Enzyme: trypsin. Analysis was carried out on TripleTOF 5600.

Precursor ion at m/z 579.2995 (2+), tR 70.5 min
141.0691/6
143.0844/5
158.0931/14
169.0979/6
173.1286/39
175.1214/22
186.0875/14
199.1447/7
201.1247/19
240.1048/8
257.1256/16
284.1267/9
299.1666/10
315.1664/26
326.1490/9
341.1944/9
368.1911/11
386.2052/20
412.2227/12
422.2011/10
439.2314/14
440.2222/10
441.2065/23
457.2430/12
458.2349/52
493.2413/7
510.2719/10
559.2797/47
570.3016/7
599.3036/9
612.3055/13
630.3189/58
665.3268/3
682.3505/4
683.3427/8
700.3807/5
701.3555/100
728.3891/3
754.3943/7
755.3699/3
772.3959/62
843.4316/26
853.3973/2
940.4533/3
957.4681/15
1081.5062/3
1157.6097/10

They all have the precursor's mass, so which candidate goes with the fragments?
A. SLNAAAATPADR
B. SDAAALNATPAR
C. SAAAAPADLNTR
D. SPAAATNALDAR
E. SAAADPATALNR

Option A.

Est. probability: 99%
Interpreted peaks: y1-NH3 (158.0931) | int PA (169.0979) | a2 (173.1286) | y1 (175.1214) | int NA (186.0875) | b2 (201.1247) | int NAA (257.1256) | b3 (315.1664) | b4-H2O (368.1911) | b4 (386.2052) | b5-H2O (439.2314) | b5-NH3 (440.2222) | y4-NH3 (441.2065) | b5 (457.2430) | y4 (458.2349) | b6-H2O (510.2719) | y5 (559.2797) | p-H2O++ (570.3016) | b7 (599.3036) | y6-H2O (612.3055) | y6 (630.3189) | b8-H2O (682.3505) | b8-NH3 (683.3427) | y7 (701.3555) | y8-H2O (754.3943) | y8-NH3 (755.3699) | y8 (772.3959) | y9 (843.4316) | y10-NH3 (940.4533) | y10 (957.4681)